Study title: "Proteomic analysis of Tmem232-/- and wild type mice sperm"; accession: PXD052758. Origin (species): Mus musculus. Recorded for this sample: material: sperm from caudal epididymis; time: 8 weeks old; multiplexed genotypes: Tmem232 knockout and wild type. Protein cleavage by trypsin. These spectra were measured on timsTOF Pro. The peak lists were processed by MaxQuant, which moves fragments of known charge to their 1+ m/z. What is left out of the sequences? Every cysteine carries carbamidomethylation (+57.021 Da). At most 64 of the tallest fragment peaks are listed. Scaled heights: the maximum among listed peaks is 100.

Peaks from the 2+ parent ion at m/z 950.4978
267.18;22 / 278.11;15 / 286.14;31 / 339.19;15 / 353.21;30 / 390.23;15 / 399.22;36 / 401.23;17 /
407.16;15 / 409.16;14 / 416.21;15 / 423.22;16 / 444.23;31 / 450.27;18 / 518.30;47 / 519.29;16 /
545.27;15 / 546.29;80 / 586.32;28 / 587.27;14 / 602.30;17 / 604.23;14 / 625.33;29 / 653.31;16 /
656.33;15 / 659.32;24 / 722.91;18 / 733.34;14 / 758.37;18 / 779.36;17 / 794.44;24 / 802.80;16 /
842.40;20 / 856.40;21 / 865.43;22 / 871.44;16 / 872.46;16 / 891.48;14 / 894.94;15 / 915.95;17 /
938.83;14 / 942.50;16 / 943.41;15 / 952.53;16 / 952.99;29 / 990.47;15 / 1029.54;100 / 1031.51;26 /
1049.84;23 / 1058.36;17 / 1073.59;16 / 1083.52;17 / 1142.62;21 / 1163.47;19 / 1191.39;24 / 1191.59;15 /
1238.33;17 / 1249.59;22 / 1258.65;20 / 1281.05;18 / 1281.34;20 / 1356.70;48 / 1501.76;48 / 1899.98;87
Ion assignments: 656.33 y6; 1029.54 y9 +PYL; 1142.62 y10 +L; 1501.76 y13 +FPN[Deamidated]; 865.43 y15(2+) +LD; 399.22 b4; 546.29 b5 +F; 758.37 b7 +PN[Deamidated]; 871.44 b8 +L; 625.33 b6-H2O; 1899.98 p; 286.14 int(GLD); 390.23 int(YLI); 423.22 int(PN[Deamidated]LP)
Proposed peptide: LGLDFPN[Deamidated]LPYLIDGSHK
Confidence: likely
Measured neutral mass: 1898.981 Da